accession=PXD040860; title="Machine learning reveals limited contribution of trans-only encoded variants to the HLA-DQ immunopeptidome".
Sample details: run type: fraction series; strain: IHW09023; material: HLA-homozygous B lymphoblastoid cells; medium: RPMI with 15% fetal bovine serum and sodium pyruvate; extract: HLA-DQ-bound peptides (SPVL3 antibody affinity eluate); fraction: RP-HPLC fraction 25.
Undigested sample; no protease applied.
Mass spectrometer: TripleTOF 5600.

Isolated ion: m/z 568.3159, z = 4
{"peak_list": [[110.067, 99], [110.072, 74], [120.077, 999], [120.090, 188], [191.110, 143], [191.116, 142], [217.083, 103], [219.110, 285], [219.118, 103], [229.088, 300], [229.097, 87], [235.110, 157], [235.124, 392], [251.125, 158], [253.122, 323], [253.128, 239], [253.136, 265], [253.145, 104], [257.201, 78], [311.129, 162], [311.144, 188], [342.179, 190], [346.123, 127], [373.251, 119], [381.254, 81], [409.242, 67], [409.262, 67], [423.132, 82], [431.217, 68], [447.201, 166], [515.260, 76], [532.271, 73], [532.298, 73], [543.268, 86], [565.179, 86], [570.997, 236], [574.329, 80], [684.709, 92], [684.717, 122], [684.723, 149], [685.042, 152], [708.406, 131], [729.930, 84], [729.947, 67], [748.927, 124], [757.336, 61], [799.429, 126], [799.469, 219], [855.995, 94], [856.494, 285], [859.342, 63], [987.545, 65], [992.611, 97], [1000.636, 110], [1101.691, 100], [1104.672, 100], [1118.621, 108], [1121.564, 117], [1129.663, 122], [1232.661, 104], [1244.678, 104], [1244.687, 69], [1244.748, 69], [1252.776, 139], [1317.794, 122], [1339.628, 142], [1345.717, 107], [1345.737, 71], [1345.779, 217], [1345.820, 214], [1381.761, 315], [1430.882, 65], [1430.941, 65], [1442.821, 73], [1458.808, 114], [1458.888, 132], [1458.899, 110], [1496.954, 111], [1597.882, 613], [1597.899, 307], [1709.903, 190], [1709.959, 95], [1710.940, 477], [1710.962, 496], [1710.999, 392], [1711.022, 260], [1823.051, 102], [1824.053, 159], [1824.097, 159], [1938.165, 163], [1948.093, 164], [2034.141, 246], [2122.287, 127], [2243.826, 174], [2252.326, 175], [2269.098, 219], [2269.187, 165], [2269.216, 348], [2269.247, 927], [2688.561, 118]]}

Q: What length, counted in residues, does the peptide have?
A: Residues: 19.

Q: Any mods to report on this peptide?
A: Modifications to report: none.

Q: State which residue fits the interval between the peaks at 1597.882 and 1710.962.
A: With a residue mass of 113.084, leucine or isoleucine (L/I) matches the gap of 113.080.

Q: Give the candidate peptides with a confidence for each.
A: FANNILTDELFKRTIQLPH
Probability: 0.99

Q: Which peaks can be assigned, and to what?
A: 110.072 is imm H, 120.077 is a1, 191.116 is a2, 219.110 is b2, 235.124 is y2-H2O, 253.128 is y2, 342.179 is NNI internal, 346.123 is TDE internal, 447.201 is b4, 543.268 is b5-NH3, 570.997 is y14^3, 684.709 is y17^3, 685.042 is y17^3+i, 708.406 is y6, 748.927 is y12^2, 799.429 is y13^2, 855.995 is y14^2, 992.611 is y8, 1252.776 is y10, 1381.761 is y11, 1597.882 is y13, 1710.962 is y14, 1824.053 is y15, 1938.165 is y16, 2034.141 is y17-H2O

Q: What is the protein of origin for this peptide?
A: Toll-like receptor 10 (TLR10, Q9BXR5), residues 355 to 373.